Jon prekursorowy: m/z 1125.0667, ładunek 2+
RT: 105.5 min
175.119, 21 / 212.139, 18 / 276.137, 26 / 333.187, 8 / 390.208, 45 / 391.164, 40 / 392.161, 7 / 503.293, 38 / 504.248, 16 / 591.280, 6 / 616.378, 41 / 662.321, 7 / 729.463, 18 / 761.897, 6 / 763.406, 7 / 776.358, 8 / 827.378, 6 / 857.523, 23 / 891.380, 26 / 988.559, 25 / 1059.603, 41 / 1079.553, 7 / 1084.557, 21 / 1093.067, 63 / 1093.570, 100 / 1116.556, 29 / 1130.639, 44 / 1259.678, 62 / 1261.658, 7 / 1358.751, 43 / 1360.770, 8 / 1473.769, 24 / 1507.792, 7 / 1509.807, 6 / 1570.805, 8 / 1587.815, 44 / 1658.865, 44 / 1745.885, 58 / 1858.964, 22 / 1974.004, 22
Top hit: M(ox)KDLSANDVEAAMQIILGSAR (confidence 99%)
Mods: oxidation on M1
Molecular formula: C93H161N27O33S2
Error: -0.1 ppm
Explained intensity: 92%
Backbone bonds with an ion: 18 of 20
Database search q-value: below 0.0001
From protein: Large ribosomal subunit protein uL11 (rplK, A1B011)
Position in protein: 122-142
Protein's organism: Paracoccus denitrificans
Observed mass: 2248.119 Da
Stretches of unproven order: M1-K2, S19-A20
Fragment ions:
* 175.119 = y1
* 333.187 = y3
* 390.208 = y4
* 503.293 = y5
* 616.378 = y6
* 729.463 = y7
* 857.523 = y8
* 988.559 = y9
* 1059.603 = y10
* 1130.639 = y11
* 1259.678 = y12
* 1358.751 = y13
* 1473.769 = y14
* 1587.815 = y15
* 1658.865 = y16
* 1745.885 = y17
* 1858.964 = y18
* 1974.004 = y19
* 276.137 = b2
* 391.164 = b3
* 504.248 = b4
* 591.280 = b5
* 662.321 = b6
* 776.358 = b7
* 891.380 = b8
* 1570.805 = y15-NH3
* 212.139 = b2-CH4SO
* 1093.067 = precursor-CH4SO²⁺
* 1116.556 = precursor-NH3²⁺
* 1093.570 = precursor-CH4SO²⁺ 13C

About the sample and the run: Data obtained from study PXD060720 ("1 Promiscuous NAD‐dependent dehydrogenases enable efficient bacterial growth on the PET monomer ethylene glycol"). The biological source of the sample is Paracoccus denitrificans SD1. The sample: material: cells. The protein sample was treated with trypsin for digestion. The spectra come from Orbitrap Exploris 480, and fragmentation was by HCD.